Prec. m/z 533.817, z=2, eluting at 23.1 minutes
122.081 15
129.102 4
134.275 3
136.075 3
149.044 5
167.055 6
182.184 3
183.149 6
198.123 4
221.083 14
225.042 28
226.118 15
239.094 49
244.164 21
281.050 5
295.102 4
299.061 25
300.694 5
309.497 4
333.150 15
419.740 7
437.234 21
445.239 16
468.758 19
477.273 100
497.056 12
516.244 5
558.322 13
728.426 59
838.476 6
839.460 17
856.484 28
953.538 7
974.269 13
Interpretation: IPQGLLSNPK
Estimated probability: 99%
Lower-ranked matches: none close
Modified residues: none; Monoisotopic mass: 1065.6182 Da; Explained intensity: 58%; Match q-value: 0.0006; Residues whose order the peaks leave open: G4-L5, S7-N8, P9-K10
Annotation: 244.164 -> y2, 445.239 -> y4, 558.322 -> y5, 728.426 -> y7, 856.484 -> y8, 953.538 -> y9, 477.273 -> y9^2, 129.102 -> y1-H2O, 838.476 -> y8-H2O, 839.460 -> y8-NH3, 419.740 -> y8-H2O^2, 468.758 -> y9-NH3^2, 183.149 -> a2, 198.123 -> internal PQ-CO, 226.118 -> internal PQ

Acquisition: The sample was taken from Spironucleus salmonicida. The peptides result from digestion with trypsin. Measurements were performed with Orbitrap Fusion Lumos as the instrument.